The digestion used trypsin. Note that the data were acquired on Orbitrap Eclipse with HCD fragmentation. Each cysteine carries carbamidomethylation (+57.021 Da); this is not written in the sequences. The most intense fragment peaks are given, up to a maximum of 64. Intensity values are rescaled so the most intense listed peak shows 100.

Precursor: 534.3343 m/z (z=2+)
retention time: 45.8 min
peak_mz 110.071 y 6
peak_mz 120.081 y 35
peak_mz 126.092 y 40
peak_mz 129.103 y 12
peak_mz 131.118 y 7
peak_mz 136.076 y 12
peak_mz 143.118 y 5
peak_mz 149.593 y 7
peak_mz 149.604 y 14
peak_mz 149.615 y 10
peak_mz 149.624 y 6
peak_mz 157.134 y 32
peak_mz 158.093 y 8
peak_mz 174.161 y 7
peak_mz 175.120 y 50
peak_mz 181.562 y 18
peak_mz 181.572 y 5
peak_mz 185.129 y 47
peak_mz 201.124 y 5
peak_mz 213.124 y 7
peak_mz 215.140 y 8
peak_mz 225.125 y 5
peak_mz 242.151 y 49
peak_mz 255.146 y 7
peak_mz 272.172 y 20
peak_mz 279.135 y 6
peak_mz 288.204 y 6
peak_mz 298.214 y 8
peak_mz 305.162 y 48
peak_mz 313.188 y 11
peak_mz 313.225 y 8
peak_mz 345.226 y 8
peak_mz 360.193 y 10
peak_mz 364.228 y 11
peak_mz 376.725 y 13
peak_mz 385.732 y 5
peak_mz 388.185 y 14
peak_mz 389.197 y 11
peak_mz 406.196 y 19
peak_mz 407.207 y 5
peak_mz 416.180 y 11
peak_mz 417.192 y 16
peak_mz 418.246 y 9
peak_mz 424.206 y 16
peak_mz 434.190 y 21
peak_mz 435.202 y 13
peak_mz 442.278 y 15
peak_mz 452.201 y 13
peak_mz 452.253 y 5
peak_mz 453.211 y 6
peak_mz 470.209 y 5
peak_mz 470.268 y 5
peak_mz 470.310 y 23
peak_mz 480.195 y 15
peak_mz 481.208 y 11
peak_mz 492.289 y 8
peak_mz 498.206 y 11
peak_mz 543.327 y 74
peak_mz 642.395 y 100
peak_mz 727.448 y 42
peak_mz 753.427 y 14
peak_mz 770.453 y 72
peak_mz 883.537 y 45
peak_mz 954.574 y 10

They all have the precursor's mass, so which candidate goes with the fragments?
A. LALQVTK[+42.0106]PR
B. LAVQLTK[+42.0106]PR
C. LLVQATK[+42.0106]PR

A (LALQVTK[+42.0106]PR). Matched b and y ions stand at 11 for A, 7 for B and 5 for C.

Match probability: 99%
Ion assignments: 175.120 y1; 272.172 y2; 442.278 y3; 543.327 y4; 642.395 y5; 770.453 y6; 385.732 y6²⁺; 883.537 y7; 954.574 y8; 185.129 b2; 298.214 b3; 158.093 y1-NH3; 255.146 y2-NH3; 313.188 y5-NH3²⁺; 753.427 y6-NH3; 376.725 y6-H2O²⁺; 157.134 a2; 201.124 internal VT; 242.151 internal LQ; 126.092 K(ac)-NH3 immonium; 143.118 K(ac) immonium